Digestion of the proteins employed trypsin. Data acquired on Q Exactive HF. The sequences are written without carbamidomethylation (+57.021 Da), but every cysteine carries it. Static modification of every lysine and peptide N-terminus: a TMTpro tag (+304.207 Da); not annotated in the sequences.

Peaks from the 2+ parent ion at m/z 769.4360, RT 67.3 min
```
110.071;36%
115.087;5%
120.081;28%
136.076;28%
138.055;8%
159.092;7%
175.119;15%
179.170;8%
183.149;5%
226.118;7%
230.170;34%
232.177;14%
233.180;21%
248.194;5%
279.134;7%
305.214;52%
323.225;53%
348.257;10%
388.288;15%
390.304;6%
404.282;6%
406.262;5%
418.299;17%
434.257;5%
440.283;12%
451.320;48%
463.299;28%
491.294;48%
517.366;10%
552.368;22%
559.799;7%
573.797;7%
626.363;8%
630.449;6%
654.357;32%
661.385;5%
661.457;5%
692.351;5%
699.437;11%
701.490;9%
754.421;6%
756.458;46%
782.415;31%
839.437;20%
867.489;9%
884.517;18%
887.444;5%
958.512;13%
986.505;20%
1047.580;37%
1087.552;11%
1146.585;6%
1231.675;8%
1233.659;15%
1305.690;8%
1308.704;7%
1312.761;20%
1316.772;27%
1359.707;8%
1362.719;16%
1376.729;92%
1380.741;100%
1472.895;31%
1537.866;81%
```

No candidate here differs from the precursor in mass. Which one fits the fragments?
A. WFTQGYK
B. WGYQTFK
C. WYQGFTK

Option C: WYQGFTK.

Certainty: 0.99
Annotated peaks:
F immonium: 120.081
Y immonium: 136.076
W immonium: 159.092
intact tag: 305.214
y1: 451.320
a1: 463.299
b1: 491.294
y2: 552.368
a2: 626.363
b2: 654.357
y3: 699.437
a3: 754.421
y4: 756.458
b3: 782.415
b4: 839.437
y5-NH3: 867.489
y5: 884.517
a5: 958.512
b5: 986.505
y6: 1047.580
b6: 1087.552
prec: 1537.866